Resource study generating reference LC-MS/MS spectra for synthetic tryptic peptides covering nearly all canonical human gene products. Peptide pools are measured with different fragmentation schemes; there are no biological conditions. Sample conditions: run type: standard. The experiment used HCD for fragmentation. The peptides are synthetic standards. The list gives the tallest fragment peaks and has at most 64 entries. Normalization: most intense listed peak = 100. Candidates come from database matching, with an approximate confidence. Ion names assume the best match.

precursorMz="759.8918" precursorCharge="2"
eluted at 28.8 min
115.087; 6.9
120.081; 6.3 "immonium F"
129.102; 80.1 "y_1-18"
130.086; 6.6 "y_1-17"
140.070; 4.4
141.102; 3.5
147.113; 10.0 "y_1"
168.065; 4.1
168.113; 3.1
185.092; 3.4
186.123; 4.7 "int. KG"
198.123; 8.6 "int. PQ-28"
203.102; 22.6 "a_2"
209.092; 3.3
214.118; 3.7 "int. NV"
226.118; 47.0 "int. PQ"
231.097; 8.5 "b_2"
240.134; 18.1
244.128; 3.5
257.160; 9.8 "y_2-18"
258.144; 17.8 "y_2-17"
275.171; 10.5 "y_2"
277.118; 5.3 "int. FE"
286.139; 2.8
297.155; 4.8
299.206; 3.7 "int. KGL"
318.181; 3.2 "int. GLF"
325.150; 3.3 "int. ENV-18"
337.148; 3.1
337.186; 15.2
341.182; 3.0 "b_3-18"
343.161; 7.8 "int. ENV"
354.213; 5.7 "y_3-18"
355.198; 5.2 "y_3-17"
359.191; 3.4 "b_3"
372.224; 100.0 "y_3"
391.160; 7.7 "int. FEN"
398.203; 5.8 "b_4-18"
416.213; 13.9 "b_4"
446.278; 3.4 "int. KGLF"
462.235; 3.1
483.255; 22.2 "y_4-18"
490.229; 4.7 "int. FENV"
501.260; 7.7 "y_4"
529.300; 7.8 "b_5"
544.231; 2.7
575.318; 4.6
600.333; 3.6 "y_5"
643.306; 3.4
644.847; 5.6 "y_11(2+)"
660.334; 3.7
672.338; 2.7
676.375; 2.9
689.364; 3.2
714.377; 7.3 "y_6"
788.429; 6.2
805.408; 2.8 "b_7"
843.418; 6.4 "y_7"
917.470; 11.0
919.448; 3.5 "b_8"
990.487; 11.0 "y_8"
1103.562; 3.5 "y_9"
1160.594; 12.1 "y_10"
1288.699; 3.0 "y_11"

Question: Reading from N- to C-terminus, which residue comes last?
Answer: The residue is lysine (K).

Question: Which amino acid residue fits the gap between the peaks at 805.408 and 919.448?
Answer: For a gap of 114.040, the match is asparagine (N), with residue mass 114.043.

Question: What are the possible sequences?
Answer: TEKGLFENVEPQK
Conf.: confident
Other contenders: none found

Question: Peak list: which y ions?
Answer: y1, y2, y3, y4, y5, y6, y7, y8, y9, y10 and y11.

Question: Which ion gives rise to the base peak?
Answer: The signal at m/z 372.224 is annotated y_3: the last 3 residues (PQK), charge 1+.